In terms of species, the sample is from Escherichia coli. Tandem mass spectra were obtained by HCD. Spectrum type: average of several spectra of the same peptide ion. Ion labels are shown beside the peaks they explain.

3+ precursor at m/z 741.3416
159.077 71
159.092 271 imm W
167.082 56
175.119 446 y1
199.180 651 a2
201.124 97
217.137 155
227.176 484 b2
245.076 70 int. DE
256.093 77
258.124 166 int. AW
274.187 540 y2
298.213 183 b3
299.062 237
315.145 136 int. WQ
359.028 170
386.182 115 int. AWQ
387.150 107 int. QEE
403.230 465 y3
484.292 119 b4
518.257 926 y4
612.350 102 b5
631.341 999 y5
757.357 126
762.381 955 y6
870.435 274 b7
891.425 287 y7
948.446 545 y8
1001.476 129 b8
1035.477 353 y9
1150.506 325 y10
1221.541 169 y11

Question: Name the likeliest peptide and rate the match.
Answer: LIAWQEEMADSGEMLDEVR
Estimated confidence: 0.99
Other possibilities: none found

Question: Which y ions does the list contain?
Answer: y1, y2, y3, y4, y5, y6, y7, y8, y9, y10 and y11.

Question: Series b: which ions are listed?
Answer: b2, b3, b4, b5, b7 and b8.

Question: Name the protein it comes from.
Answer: GTP pyrophosphokinase (relA, P0AG20), residues 380 to 398.